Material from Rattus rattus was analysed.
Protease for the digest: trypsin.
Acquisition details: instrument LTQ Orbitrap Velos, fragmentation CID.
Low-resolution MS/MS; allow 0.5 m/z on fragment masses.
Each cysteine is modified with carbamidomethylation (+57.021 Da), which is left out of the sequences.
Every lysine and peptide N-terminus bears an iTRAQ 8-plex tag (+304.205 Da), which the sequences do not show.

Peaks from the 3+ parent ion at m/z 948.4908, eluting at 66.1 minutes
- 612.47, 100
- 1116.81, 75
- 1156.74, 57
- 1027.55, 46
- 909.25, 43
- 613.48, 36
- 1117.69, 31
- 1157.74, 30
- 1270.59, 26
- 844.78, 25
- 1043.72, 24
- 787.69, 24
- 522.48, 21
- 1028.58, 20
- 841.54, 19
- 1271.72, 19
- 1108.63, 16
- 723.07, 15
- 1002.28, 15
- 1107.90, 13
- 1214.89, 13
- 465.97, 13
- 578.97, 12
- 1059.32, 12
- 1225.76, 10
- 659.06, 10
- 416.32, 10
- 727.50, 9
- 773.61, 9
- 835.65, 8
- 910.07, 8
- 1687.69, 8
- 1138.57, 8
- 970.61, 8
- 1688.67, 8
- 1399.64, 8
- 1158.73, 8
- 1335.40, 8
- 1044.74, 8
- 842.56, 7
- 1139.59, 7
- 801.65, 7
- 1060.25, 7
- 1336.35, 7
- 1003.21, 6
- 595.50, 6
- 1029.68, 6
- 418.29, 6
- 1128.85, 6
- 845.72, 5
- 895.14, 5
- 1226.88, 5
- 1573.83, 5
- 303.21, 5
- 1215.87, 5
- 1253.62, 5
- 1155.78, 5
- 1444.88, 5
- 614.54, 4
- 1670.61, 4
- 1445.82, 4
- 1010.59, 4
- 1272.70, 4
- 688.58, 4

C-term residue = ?
R = arginine.

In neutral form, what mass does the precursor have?
2842.451 Da; that is (m/z − 1.00728) times 3.

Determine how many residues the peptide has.
The peptide has 21 residues.

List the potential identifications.
1. LRNIELICQENEGENDPVLQR - near certain, 99%

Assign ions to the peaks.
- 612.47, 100 [y5]
- 1116.81, 75 [b16(2+)]
- 1156.74, 57 [b7 or y10]
- 1027.55, 46 [y9]
- 909.25, 43 [b12(2+)]
- 613.48, 36 [y5 iso1]
- 1117.69, 31 [none]
- 1157.74, 30 [none]
- 1270.59, 26 [y11]
- 844.78, 25 [b11(2+) or y14(2+)]
- 1043.72, 24 [b6]
- 787.69, 24 [b10(2+)]
- 522.48, 21 [b6(2+)]
- 1028.58, 20 [y9 iso1]
- 841.54, 19 [y7]
- 1271.72, 19 [y11 iso1]
- 1108.63, 16 [none]
- 723.07, 15 [b9(2+)]
- 1002.28, 15 [b14(2+)]
- 1107.90, 13 [b16-18(2+)]
- 1214.89, 13 [b18(2+)]
- 465.97, 13 [b5(2+)]
- 578.97, 12 [y10(2+) or b7(2+)]
- 1059.32, 12 [b15(2+)]
- 1225.76, 10 [none]
- 659.06, 10 [b8(2+)]
- 416.32, 10 [y3]
- 727.50, 9 [y6]
- 773.61, 9 [a4]
- 835.65, 8 [b11-18(2+) or y14-18(2+)]
- 910.07, 8 [none]
- 1687.69, 8 [y14]
- 1138.57, 8 [y10-18]
- 970.61, 8 [y8]
- 1688.67, 8 [y14 iso1]
- 1399.64, 8 [y12]
- 1158.73, 8 [none]
- 1335.40, 8 [b20(2+)]
- 1044.74, 8 [b6 iso1]
- 842.56, 7 [y7 iso1]
- 1139.59, 7 [none]
- 801.65, 7 [b4]
- 1060.25, 7 [none]
- 1336.35, 7 [none]
- 1003.21, 6 [none]
- 595.50, 6 [y5-17]
- 1029.68, 6 [none]
- 418.29, 6 [b1]
- 1128.85, 6 [a7]
- 845.72, 5 [none]
- 895.14, 5 [none]
- 1226.88, 5 [none]
- 1573.83, 5 [b10]
- 303.21, 5 [y2]
- 1215.87, 5 [none]
- 1253.62, 5 [y11-17]
- 1155.78, 5 [none]
- 1444.88, 5 [b9]
- 614.54, 4 [none]
- 1670.61, 4 [none]
- 1445.82, 4 [b9 iso1]
- 1010.59, 4 [y9-17]
- 1272.70, 4 [none]
- 688.58, 4 [b3]

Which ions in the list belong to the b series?
b1, b3, b4, b5, b6, b8, b9, b10, b12, b14, b15, b16, b18 and b20.

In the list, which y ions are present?
y2, y3, y5, y6, y7, y8, y9, y11, y12 and y14.

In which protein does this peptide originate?
Microtubule-associated protein RP/EB family member 1 (Mapre1, Q66HR2, Rattus norvegicus), residues 221 to 241.